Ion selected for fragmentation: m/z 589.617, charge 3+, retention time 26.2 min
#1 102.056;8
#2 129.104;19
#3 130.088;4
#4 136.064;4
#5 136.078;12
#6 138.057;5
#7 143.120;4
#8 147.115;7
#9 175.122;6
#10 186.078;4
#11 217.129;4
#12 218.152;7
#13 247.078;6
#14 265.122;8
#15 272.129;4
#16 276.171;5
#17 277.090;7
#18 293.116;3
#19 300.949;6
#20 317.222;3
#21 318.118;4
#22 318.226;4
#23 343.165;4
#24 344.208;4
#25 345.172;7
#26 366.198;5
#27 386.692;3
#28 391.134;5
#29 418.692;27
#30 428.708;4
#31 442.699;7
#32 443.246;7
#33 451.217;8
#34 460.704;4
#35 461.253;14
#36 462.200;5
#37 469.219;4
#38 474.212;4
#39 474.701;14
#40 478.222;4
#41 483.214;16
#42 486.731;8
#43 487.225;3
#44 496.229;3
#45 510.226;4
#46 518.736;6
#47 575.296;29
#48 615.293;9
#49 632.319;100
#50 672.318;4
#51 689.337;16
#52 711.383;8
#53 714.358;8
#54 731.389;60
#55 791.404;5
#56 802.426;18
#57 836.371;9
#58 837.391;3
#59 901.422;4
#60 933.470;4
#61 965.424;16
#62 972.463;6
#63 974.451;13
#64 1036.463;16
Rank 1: KGEM(+15.99)INM(+15.99)EAVGNGQTR 0.99
Elemental formula: C69H119N23O27S2; Monoisotopic mass: 1765.8087 Da; Share of listed intensity explained: 69%; Backbone bonds with an ion: 10 of 15; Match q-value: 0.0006; Taxon: Leuconostoc gelidum; Observed mass: 1765.829 Da; Order not shown by the fragments: K1-M4, G11-N12, G13-Q14
Assignments:
632.32  y6
731.39  y7
575.30  b5
418.69  b7++
802.43  y8
689.34  b6
1036.46  b9
483.21  b8++
965.42  b8
474.70  b8-NH3++
461.25  y4
836.37  b7
615.29  y6-NH3
102.06  imm E
714.36  y7-NH3
345.17  b6++
443.25  y4-H2O
277.09  internal-EM(+15.99)
518.74  b9++
175.12  y1
972.46  b9-CH4SO
276.17  y2
391.13  internal-NM(+15.99)E
462.20  b4
366.20  y7++
901.42  b8-CH4SO
474.21  b8-H2O++
672.32  b6-NH3
510.23  b9-NH3++

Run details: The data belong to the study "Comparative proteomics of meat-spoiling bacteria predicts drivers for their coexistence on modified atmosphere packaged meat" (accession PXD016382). The sample: material: bacterial cells; medium: meat simulation medium; time: exponential growth phase. Proteolysis: trypsin. Fragmentation was carried out by HCD, with Q Exactive HF-X as the instrument.